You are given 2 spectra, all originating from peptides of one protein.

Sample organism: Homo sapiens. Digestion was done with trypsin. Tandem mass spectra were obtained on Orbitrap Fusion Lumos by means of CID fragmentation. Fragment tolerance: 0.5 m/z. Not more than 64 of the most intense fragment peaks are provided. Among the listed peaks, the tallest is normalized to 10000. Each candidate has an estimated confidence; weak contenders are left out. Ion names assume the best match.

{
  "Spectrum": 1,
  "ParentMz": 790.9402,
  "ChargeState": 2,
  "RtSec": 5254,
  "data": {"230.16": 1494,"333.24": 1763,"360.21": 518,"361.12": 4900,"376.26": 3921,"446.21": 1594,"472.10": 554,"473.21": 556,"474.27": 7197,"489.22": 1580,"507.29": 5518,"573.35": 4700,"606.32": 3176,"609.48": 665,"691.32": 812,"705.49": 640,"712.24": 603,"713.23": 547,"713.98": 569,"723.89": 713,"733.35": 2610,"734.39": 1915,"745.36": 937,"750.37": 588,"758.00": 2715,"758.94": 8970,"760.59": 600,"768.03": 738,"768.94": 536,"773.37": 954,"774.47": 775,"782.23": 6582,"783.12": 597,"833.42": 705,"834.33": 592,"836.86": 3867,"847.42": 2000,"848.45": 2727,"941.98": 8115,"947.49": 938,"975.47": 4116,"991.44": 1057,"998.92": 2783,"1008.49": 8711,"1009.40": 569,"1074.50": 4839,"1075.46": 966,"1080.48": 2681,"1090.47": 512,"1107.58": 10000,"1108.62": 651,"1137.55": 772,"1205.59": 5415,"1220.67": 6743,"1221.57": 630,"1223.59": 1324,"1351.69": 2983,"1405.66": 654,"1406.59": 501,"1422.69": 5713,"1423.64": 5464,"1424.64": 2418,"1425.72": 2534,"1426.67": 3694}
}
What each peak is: 376.26 (y1 +K(+229.16)), 507.29 (y2 +M), 606.32 (y3 +V), 734.39 (y4 +Q), 848.45 (y5 +N), 1008.49 (y6 +C(+57.02)), 1107.58 (y7 +V), 1220.67 (y8 +I), 361.12 (b1 +(+229.16)-M), 474.27 (b2 +I), 573.35 (b3 +V), 733.35 (b4 +C(+57.02)), 847.42 (b5 +N), 975.47 (b6 +Q), 1074.50 (b7 +V), 1205.59 (b8 +M), 489.22 (y2-H2O), 991.44 (y6-NH3), 1090.47 (y7-NH3), 333.24 (a1), 446.21 (a2), 947.49 (a6), 782.23 (p-H2O²⁺), 1009.40 (y6 13C), 1075.46 (b7 13C), 1108.62 (y7 13C), 1221.57 (y8 13C)
Sequences that fit:
#1 (+229.16)-MIVC(+57.02)NQVMK(+229.16) 99%

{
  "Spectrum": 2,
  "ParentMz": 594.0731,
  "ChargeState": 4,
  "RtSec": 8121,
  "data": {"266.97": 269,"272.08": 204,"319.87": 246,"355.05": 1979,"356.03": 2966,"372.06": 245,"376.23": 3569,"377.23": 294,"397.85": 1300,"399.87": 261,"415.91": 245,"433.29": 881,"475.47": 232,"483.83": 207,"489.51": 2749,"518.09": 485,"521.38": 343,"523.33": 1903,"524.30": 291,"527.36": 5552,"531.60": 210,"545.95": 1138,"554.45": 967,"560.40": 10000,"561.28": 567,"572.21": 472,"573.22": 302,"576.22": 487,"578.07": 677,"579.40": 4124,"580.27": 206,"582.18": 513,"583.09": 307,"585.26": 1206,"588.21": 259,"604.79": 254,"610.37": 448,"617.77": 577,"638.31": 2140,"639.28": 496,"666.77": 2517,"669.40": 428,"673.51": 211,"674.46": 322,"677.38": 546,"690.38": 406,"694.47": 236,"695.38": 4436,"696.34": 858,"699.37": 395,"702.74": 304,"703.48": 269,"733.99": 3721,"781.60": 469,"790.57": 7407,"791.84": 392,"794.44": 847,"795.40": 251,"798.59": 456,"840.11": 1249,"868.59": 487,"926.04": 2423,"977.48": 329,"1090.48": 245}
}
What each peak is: 376.23 (y1 +K(+229.16)), 523.33 (y2 +F), 638.31 (y3 +D), 695.38 (y4 +G), 794.44 (y5 +V), 397.85 (y5²⁺), 604.79 (b9²⁺), 669.40 (b10²⁺ +E), 733.99 (b11²⁺ +E), 790.57 (b12²⁺ +I), 840.11 (b13²⁺ +V), 868.59 (b14²⁺ +G), 926.04 (b15²⁺ +D), 677.38 (y4-H2O), 377.23 (y1 13C), 524.30 (y2 13C), 639.28 (y3 13C), 696.34 (y4 13C), 795.40 (y5 13C)
Sequences that fit:
#1 (+229.16)-ESHTPVSIQEEIVGDFK(+229.16) 99%

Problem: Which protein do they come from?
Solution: Nucleosome-remodeling factor subunit BPTF (BPTF, Q12830).